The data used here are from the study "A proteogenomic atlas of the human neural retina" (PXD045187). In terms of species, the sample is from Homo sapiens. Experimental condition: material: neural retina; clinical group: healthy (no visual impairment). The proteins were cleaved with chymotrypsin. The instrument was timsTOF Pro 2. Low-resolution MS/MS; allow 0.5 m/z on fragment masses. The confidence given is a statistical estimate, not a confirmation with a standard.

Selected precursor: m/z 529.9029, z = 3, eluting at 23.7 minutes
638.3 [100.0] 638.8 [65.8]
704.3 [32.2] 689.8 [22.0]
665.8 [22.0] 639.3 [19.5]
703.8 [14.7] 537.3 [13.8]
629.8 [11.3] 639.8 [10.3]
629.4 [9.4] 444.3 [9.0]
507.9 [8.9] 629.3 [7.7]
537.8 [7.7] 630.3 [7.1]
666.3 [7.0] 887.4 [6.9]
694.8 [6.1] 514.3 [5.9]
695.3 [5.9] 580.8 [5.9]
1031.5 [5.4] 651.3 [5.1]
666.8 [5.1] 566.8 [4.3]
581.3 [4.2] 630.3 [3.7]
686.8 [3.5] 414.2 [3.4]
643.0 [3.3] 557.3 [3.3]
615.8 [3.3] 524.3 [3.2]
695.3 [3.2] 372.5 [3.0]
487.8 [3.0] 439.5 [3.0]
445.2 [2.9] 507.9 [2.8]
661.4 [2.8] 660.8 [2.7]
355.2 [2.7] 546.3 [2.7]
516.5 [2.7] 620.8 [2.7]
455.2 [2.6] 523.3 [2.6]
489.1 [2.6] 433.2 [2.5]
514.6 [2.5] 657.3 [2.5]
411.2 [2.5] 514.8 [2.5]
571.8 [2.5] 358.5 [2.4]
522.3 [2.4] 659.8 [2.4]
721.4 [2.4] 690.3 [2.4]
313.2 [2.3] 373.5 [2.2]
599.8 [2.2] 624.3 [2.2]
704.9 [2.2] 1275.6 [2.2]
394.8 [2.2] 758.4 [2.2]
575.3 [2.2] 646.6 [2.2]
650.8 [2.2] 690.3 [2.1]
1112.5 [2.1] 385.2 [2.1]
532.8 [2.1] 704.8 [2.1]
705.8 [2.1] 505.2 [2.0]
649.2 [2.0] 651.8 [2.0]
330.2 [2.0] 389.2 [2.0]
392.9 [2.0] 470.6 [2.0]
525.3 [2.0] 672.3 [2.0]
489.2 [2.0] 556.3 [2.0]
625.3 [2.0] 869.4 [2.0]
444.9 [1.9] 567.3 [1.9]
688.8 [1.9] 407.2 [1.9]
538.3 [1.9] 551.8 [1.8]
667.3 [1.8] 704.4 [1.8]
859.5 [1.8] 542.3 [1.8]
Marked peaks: 313.2 (y2 +MY), 629.4 (b6), 758.4 (b7 +E), 887.4 (b8 +E), 444.3 (b8^2), 537.3 (b9^2 +W), 1275.6 (b11 +SD), 638.3 (b11^2), 703.8 (b12^2 +M)
Hits:
  KGKSEVEEWSDMY, almost certain, 99%
PTMs: none
Chemical formula: C69H102N16O25S
Theoretical neutral mass: 1586.6923 Da
Share of listed intensity explained: 27%
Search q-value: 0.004
Source protein: Cell adhesion molecule 1 (CADM1, Q9BY67)